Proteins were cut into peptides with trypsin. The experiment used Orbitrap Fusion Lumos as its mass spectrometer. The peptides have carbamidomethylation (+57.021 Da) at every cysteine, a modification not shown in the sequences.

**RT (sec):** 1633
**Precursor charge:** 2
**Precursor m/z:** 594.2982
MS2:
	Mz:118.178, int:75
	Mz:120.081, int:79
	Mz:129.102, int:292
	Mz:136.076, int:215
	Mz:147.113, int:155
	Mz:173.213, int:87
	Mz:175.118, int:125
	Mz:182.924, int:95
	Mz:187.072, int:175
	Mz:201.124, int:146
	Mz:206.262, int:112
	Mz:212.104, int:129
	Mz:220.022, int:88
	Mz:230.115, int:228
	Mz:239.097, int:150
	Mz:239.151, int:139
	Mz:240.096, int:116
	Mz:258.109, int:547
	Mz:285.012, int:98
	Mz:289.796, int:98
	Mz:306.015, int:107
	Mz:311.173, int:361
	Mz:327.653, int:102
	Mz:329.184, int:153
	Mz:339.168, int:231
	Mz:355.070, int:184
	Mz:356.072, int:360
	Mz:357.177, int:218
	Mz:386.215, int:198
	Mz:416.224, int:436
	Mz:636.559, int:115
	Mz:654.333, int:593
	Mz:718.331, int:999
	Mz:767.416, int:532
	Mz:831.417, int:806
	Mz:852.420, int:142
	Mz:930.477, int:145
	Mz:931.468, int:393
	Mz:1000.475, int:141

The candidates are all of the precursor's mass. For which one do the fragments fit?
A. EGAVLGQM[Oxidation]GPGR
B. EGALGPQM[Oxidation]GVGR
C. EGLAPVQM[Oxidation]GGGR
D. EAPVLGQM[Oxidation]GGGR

EGAVLGQM[Oxidation]GPGR, choice A. Matching the b and y ions to the spectrum gives 8 for A, 4 for B, 2 for C and 1 for D.

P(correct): 0.99
Matched peaks: 175.118 = y1+; 386.215 = y4+; 718.331 = y7+; 831.417 = y8+; 930.477 = y9+; 187.072 = b2+; 258.109 = b3+; 357.177 = b4+; 654.333 = y7-CH4SO+; 767.416 = y8-CH4SO+; 240.096 = b3-H2O+; 339.168 = b4-H2O+; 230.115 = a3+; 329.184 = a4+; 212.104 = int(GPG)